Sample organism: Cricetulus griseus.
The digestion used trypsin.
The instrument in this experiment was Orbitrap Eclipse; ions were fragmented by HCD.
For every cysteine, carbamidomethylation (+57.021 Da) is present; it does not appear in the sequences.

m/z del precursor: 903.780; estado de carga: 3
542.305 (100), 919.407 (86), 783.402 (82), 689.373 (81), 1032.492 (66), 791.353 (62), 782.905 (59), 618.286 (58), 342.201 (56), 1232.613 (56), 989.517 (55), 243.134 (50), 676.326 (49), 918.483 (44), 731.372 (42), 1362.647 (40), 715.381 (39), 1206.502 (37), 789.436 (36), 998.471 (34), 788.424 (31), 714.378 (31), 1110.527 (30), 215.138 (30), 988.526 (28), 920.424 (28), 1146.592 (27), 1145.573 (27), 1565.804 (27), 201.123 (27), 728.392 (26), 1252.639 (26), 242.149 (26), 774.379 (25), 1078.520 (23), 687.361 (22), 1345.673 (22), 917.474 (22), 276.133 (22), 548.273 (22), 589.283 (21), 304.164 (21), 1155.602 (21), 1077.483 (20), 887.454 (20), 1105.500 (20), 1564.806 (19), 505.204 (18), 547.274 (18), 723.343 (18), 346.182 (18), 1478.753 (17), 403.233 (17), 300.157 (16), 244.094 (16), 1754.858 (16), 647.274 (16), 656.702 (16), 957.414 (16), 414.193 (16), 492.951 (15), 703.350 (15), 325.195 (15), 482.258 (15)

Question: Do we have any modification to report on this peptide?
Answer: No, none to report.

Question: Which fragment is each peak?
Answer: 304.164: y2 | 403.233: y3 | 505.204: b4 | 589.283: y5 | 618.286: b5 | 676.326: y6 | 731.372: b6 | 774.379: y14-H2O++ | 783.402: y14++ | 791.353: y7 | 919.407: y8 | 1032.492: y9 | 1145.573: y10 | 1232.613: y11 | 1345.673: y12 | 1565.804: y14

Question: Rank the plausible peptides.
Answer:
1. NDFQLIGIQDGYLSLLQDSGEVRE	firm, 99%